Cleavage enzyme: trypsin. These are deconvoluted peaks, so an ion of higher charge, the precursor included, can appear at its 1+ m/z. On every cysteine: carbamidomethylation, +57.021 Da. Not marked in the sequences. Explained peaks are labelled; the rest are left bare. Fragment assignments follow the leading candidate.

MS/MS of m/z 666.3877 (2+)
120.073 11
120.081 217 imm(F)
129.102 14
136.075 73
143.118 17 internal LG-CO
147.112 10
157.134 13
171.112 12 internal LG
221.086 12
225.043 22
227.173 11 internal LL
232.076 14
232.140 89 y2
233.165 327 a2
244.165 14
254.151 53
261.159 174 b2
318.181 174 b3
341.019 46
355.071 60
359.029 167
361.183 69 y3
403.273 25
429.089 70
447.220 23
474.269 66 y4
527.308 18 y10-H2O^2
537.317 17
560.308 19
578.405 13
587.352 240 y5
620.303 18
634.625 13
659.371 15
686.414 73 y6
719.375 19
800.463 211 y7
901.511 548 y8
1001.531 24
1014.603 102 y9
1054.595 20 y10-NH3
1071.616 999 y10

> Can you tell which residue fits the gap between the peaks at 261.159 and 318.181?
The match is glycine (G): gap 57.022, residue mass 57.021.

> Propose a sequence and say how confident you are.
FLGLTNVLLEGR
Probability correct: 99%

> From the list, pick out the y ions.
y2, y3, y4, y5, y6, y7, y8, y9 and y10.

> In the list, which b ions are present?
b2 and b3.

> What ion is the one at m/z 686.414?
The peak at m/z 686.414 belongs to y6, i.e. the last 6 residues (VLLEGR), charge 1+.

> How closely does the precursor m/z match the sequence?
Error 0.0 ppm vs. calculated m/z 666.3877.